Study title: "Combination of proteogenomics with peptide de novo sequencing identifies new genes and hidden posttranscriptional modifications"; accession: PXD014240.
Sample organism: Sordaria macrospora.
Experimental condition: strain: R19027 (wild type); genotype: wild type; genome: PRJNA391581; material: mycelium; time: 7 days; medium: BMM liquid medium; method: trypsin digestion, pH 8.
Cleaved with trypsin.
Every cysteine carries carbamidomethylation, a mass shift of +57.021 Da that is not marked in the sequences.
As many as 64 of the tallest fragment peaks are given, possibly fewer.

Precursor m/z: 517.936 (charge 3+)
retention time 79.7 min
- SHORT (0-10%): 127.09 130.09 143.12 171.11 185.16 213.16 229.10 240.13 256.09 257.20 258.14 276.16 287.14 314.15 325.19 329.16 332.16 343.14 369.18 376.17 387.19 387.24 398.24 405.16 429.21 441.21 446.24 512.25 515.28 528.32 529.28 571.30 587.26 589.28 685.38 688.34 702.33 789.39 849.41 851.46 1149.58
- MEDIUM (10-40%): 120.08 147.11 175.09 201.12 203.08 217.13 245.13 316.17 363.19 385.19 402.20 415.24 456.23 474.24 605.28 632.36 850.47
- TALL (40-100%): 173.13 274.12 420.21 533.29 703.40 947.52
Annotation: 147.11 (y1 +K) | 276.16 (y2 +E) | 363.19 (y3 +S) | 420.21 (y4 +G) | 533.29 (y5 +I) | 632.36 (y6 +V) | 703.40 (y7 +A) | 850.47 (y8 +F) | 947.52 (y9 +P) | 201.12 (b2 +SL) | 332.16 (b3 +M) | 474.24 (b5 +AA) | 605.28 (b6 +M) | 702.33 (b7 +P) | 849.41 (b8 +F) | 130.09 (y1-NH3) | 258.14 (y2-H2O) | 402.20 (y4-H2O) | 515.28 (y5-H2O) | 685.38 (y7-H2O) | 314.15 (b3-H2O) | 385.19 (b4-H2O) | 456.23 (b5-H2O) | 587.26 (b6-H2O) | 173.13 (a2) | 446.24 (a5) | 143.12 (AV-CO internal) | 171.11 (AV internal) | 175.09 (MA-CO internal) | 185.16 (VI-CO internal) | 203.08 (MA internal) | 213.16 (VI internal) | 217.13 (PF-CO internal) | 229.10 (MP internal) | 245.13 (PF internal) | 274.12 (MAA internal) | 316.17 (PFA internal) | 376.17 (MPF internal) | 405.16 (MAAM internal) | 415.24 (PFAV internal) | 528.32 (PFAVI internal) | 120.08 (imm(F))
Hits:
1. SLMAAMPFAVIGSEK (99%)
Modified residues: none; Monoisotopic mass: 1550.7837 Da; Bond coverage: 12 of 14; Species: Sordaria macrospora; Observed mass: 1550.786 Da